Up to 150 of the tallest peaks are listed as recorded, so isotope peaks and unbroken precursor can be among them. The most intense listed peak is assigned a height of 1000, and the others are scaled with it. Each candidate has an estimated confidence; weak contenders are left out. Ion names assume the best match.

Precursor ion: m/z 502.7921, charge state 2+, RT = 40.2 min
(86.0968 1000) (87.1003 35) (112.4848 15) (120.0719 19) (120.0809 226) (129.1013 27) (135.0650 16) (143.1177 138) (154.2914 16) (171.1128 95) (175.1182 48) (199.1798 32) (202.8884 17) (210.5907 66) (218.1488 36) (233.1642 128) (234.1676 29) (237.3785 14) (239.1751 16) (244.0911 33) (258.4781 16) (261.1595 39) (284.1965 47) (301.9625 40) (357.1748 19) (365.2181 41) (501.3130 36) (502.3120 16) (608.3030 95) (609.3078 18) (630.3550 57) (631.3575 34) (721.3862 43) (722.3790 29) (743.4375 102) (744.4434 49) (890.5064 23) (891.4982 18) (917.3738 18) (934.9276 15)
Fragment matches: 86.10 immonium L/I; 120.08 immonium F; 143.12 a2; 608.30 y6; 171.11 b2; 284.20 b3; 721.39 y7; 365.22 y3; 218.15 y2; 87.10 immonium L/I 13C; 244.09 internal-GAD; 129.10 y1-H2O; 357.17 internal-LGAD; 609.31 y6 13C
Peptide candidates:
* GLLLGADFAK (high)
PTMs: none | Formula: C47H77N11O13 | Calculated mass: 1003.5702 Da | Observed mass: 1003.570 Da | Stretches of unproven order: G1-L2, G5-D7, A9-K10

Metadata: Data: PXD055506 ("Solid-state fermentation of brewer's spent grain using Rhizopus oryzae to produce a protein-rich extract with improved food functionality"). Organisms in this study: Hordeum vulgare and Rhizopus arrhizus. The proteins underwent trypsin digestion. Acquisition details: instrument Q Exactive HF, fragmentation HCD.